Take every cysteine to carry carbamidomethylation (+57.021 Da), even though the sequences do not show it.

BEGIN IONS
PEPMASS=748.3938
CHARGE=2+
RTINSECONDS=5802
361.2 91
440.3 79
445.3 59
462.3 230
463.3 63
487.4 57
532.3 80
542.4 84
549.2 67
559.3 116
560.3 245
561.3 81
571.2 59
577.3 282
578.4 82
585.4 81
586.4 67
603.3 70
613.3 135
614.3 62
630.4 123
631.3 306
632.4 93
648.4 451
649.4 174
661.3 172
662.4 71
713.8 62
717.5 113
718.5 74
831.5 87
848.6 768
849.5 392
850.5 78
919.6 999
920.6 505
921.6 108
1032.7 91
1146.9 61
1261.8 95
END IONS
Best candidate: SFDNLALSWTTIK
Certainty: 0.99
Modifications: none
Molecular formula: C69H106N16O21
Precursor mass error: +0.8 ppm
Backbone bonds with an ion: 8 of 12
Source protein: Uncharacterized protein (mhp539, Q600B7)
Location: 124-136
Species: Mesomycoplasma hyopneumoniae
Peak labels: y3 = 361.2, y4-NH3 = 445.3, y4 = 462.3, y4 iso1 = 463.3, a5 = 549.2, b5-H2O = 559.3, b5-NH3 = 560.3, b5-NH3 iso1 = 561.3, b5 = 577.3, b5 iso1 = 578.4, b6-H2O = 630.4, y11++ or b6-NH3 = 631.3, y5 = 648.4, y5 iso1 = 649.4, y6-H2O = 717.5, y7-NH3 or b8-NH3 = 831.5, y7 = 848.6, y7 iso1 = 849.5, y8 = 919.6, y8 iso1 = 920.6, y9 = 1032.7, y10 = 1146.9, y11 = 1261.8

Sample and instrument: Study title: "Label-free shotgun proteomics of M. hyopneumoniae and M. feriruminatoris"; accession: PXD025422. The study covers Mesomycoplasma hyopneumoniae 232 and Mycoplasma feriruminatoris. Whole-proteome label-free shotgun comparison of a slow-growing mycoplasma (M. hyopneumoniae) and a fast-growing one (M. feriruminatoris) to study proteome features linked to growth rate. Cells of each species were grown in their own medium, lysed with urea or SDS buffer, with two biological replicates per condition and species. Sample conditions: strain: 232; material: cells; medium: Hayflick medium without glucose with 0.5% sodium pyruvate; time: 48 h growth. Digest: trypsin. Acquisition details: instrument LTQ Orbitrap Velos, fragmentation CID. Fragment tolerance: 0.5 m/z.